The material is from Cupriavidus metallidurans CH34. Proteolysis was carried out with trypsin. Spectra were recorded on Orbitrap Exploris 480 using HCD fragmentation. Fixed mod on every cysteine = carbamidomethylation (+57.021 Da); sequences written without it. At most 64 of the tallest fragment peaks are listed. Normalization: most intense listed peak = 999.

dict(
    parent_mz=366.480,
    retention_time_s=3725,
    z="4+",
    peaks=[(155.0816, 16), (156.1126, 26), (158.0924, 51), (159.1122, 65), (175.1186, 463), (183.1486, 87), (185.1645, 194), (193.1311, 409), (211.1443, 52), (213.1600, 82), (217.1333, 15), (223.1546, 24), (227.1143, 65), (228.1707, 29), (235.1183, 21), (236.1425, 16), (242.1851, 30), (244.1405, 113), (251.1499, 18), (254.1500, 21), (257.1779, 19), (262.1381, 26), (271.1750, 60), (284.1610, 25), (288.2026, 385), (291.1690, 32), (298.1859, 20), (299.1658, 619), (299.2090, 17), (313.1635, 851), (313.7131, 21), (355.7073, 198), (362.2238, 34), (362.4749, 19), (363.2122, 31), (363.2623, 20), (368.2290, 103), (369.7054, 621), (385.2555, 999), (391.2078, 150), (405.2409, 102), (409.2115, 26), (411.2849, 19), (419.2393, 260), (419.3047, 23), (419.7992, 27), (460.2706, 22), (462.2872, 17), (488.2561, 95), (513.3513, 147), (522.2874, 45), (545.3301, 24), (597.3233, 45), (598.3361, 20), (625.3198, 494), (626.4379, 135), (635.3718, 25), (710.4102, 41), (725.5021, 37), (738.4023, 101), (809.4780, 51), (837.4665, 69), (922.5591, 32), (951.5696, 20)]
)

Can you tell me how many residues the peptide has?
Length: 12 residues.

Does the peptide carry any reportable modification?
None to report.

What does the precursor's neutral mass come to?
Multiplying (m/z − 1.00728) by 4 gives a neutral mass of 1461.891 Da.

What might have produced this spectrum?
SRFPHLVIKPLR [0.99]

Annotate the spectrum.
385.2555 → y3
313.1635 → b5^2
369.7054 → b6^2
625.3198 → b5
175.1186 → y1
193.1311 → y3^2
288.2026 → y2
419.2393 → b7^2
185.1645 → LV-28 internal
391.2078 → b3
513.3513 → y4
626.4379 → y5
244.1405 → b2
368.2290 → y3-17
738.4023 → b6
488.2561 → b4
183.1486 → PL-28 internal
213.1600 → LV internal
837.4665 → b7
227.1143 → b2-17
271.1750 → y2-17
211.1443 → PL internal
809.4780 → a7
158.0924 → y1-17
597.3233 → a5
710.4102 → a6
725.5021 → y6
362.2238 → precursor-17^4
363.2122 → a3
242.1851 → IK internal
419.7992 → y7^2
223.1546 → HL-28 internal
235.1183 → PH internal
362.4749 → precursor-17^4 isotope
257.1779 → y4^2
411.2849 → y7-17^2
251.1499 → HL internal

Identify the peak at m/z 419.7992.
What appears at m/z 419.7992 is y7^2, namely the last 7 residues (LVIKPLR), charge 2+.

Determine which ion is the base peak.
m/z 385.2555: y3, the last 3 residues (PLR), charge 1+.

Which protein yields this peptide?
Porphobilinogen deaminase (hemC, Q1LJQ4), residues 154 to 165.

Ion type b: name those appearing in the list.
b2, b3, b4, b5, b6 and b7.